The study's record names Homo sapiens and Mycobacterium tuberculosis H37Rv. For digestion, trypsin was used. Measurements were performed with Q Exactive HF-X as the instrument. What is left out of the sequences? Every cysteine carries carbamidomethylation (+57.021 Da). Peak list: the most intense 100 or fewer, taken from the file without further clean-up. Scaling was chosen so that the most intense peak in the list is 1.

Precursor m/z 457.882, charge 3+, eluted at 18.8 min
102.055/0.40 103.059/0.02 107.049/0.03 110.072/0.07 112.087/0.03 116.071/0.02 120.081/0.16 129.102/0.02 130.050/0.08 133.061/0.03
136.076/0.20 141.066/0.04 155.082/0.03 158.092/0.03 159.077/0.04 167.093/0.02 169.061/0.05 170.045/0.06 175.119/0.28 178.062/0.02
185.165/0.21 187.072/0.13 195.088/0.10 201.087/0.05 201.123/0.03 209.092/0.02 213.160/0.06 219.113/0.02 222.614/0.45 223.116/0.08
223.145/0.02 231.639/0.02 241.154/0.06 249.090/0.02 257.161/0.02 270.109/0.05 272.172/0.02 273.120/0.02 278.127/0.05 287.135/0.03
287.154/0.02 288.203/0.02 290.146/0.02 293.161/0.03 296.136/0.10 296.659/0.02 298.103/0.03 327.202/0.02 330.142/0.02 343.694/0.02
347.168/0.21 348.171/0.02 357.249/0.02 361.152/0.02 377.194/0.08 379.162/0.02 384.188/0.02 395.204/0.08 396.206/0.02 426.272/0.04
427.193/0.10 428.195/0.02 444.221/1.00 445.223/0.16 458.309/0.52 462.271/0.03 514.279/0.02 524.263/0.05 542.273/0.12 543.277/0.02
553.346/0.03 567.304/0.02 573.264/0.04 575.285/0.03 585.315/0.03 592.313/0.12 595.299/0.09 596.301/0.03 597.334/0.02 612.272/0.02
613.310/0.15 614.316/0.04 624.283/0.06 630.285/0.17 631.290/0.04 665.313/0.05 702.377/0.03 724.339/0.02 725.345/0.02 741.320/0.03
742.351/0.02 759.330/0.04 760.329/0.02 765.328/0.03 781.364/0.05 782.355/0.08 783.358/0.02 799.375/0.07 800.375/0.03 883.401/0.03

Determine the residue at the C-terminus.
Arginine, i.e. R.

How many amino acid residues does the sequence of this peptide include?
It has 13 residues.

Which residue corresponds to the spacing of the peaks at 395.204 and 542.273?
Here the gap is 147.069, a match for phenylalanine (F) with its residue mass of 147.068.

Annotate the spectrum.
mz,ion
175.119,y1 +R
290.146,y2 +D
347.168,y3 +G
444.221,y4 +P
222.614,y4++
573.264,y5 +E
287.135,y5++
630.285,y6 +G
759.330,y7 +E
195.088,b2 +GH
296.136,b3 +T
395.204,b4 +V
542.273,b5 +F
613.310,b6 +A
742.351,b7 +E
799.375,b8 +G
158.092,y1-NH3
273.120,y2-NH3
330.142,y3-NH3
427.193,y4-NH3
612.272,y6-H2O
741.320,y7-H2O
278.127,b3-H2O
377.194,b4-H2O
524.263,b5-H2O
595.299,b6-H2O
724.339,b7-H2O
781.364,b8-H2O
167.093,a2
514.279,a5
585.315,a6
155.082,PG internal
159.077,EG-CO internal
169.061,EG-H2O internal
187.072,EG internal
201.087,AE internal
201.123,TV internal
219.113,FA internal
270.109,PGD internal
102.055,imm(E)
110.072,imm(H)
112.087,imm(R-NH3)
120.081,imm(F)
103.059,imm(E) isotope
223.116,y4++ isotope
348.171,y3 isotope
396.206,b4 isotope
428.195,y4-NH3 isotope
445.223,y4 isotope
543.277,b5 isotope
596.301,b6-H2O isotope
614.316,b6 isotope
631.290,y6 isotope
725.345,b7-H2O isotope
760.329,y7 isotope
800.375,b8 isotope

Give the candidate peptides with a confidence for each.
GHTVFAEGEPGDR (confidence 0.99)

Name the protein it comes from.
CRP-like cAMP-activated global transcriptional regulator (crp, P9WMH3, Mycobacterium tuberculosis), residues 34 to 46.